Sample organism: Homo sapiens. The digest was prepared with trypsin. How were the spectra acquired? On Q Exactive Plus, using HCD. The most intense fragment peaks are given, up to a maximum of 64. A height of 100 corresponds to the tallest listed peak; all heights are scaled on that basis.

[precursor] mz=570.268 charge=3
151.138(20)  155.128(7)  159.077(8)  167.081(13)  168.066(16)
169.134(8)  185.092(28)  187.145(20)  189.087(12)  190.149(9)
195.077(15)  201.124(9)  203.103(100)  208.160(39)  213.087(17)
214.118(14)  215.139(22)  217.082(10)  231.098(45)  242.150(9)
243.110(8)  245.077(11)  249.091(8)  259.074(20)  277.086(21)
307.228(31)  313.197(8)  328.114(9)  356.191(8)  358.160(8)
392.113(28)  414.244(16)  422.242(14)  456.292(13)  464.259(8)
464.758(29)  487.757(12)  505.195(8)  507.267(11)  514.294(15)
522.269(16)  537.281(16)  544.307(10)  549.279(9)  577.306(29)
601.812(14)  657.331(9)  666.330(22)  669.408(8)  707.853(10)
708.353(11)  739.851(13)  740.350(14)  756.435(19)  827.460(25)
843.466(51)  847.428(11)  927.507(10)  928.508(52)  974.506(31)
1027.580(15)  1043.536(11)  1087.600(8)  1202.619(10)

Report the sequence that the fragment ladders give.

From precursor m/z 570.268 and charge 3+, the neutral mass comes to 1707.782 Da.

y ions: C-terminus first, starting mass water plus a proton (19.018):
y1 151.138: +132.120 = K(+4.03)
y2 208.160: +57.022 = G
y3 307.228: +99.068 = V
y5 537.281: +230.053 = a gap consistent with D + D
y6 669.408: +132.127 = K(+4.03)
y7 756.435: +87.027 = S
y8 843.466: +87.031 = S
y9 974.506: +131.040 = M
y10 1087.600: +113.094 = L/I
y11 1202.619: +115.019 = D
Going from the last y ion to the whole peptide (MH+): 506.17 = a gap (residues unknown)

So far the sequence reads {506.17}DLMSSK[Label:2H(4)]{230.053}VGK[Label:2H(4)], with masses in place of the unread parts. I and L are not distinguished.

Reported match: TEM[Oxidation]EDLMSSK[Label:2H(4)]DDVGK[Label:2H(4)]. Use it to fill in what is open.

TEM[Oxidation]E accounts for the 506.17 gap (calc. 506.168).
DD accounts for the 230.053 gap (calc. 230.054).
Total: 1707.778 Da calculated, 1707.782 Da from the precursor.

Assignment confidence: very high, 99%
Assignments: 151.138 y1, 190.149 y2-H2O, 203.103 a2, 208.160 y2, 213.087 b2-H2O, 217.082 internal ED-CO, 231.098 b2, 245.077 internal ED, 249.091 internal EM[Oxidation]-CO, 259.074 internal EM[Oxidation]-H2O, 277.086 internal EM[Oxidation], 307.228 y3, 358.160 internal EDL, 392.113 internal M[Oxidation]ED, 422.242 y8++, 487.757 y9++, 505.195 internal M[Oxidation]EDL, 537.281 y5, 601.812 y11++, 657.331 y12-H2O++, 666.330 y12++, 669.408 y6, 707.853 y13-CH4SO++, 708.353 y13-CH4SO++ 13C, 739.851 y13++, 740.350 y13++ 13C, 756.435 y7, 843.466 y8, 974.506 y9, 1087.600 y10, 1202.619 y11